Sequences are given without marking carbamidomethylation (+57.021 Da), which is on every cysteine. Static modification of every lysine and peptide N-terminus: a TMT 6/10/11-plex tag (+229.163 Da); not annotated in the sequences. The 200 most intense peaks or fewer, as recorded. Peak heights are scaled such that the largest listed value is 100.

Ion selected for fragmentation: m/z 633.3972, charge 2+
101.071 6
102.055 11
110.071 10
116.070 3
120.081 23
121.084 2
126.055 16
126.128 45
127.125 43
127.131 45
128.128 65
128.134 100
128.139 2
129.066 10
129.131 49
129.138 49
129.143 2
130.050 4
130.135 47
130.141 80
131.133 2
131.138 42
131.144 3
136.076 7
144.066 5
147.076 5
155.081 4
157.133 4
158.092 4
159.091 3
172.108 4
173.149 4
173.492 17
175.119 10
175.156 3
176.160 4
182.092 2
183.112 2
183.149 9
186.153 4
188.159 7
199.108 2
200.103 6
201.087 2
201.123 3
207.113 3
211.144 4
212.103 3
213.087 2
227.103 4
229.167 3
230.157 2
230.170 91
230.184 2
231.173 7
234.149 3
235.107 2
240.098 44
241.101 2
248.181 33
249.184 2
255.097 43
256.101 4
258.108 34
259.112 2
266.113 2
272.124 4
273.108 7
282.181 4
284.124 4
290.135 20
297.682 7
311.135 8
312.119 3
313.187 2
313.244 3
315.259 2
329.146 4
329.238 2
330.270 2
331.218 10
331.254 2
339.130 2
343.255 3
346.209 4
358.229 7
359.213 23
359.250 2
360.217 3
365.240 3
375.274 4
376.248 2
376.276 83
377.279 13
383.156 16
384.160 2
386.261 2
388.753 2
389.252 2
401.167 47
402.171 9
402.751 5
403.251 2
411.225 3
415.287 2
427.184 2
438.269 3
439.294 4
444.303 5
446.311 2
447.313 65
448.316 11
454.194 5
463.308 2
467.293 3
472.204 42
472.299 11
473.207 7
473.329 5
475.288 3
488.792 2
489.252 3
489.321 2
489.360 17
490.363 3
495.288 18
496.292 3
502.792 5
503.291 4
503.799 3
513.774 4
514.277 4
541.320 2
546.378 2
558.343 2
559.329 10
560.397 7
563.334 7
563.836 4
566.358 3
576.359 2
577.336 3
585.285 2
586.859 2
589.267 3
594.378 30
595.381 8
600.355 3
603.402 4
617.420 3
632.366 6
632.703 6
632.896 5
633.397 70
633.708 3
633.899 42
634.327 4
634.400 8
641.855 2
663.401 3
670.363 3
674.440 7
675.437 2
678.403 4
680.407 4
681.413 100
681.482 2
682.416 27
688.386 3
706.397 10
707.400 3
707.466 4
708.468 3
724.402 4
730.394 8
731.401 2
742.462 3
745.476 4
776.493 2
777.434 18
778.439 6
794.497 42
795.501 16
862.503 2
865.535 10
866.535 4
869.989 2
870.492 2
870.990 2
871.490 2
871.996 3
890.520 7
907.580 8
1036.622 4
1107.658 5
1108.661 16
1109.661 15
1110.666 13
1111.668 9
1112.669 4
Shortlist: {"EISFAIK": "near certain"}
Mods: only the fixed ones
Calculated monoisotopic mass: 1264.7797 Da
Precursor error: +0.1 ppm
Explained intensity: 50%
Bond coverage: 6 of 6
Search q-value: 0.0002
Neutral mass: 1264.780 Da
Stretches of unproven order: none
Peak assignments: 102.055 immonium E; 120.081 immonium F; 121.084 immonium F 13C; 126.128 reporter; 127.125 reporter; 127.131 reporter; 128.128 reporter; 128.134 reporter; 128.139 reporter; 129.131 reporter; 129.138 reporter; 129.143 reporter; 130.135 reporter; 130.141 reporter; 131.133 reporter; 131.138 reporter; 131.144 reporter; 230.170 tag ion; 231.173 tag ion 13C; 331.218 a1; 359.213 b1; 359.250 y1-NH3; 360.217 b1 13C; 376.276 y1; 377.279 y1 13C; 444.303 a2; 472.299 b2; 489.360 y2; 490.363 y2 13C; 541.320 b3-H2O; 559.329 b3; 560.397 y3; 633.397 precursor++; 633.899 precursor++ 13C; 634.400 precursor++ 13C2; 678.403 a4; 688.386 b4-H2O; 706.397 b4; 707.400 b4 13C; 707.466 y4; 708.468 y4 13C; 776.493 y5-H2O; 777.434 b5; 778.439 b5 13C; 794.497 y5; 795.501 y5 13C; 890.520 b6; 907.580 y6

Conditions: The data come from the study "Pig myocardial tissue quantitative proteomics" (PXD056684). The material is from Sus scrofa domesticus. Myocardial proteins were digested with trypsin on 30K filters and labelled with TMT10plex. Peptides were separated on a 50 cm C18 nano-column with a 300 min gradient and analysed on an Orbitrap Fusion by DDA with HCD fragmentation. The sample: strain: Large White; material: myocardial tissue. The proteins underwent trypsin digestion. The instrument in this experiment was Orbitrap Fusion; ions were fragmented by HCD.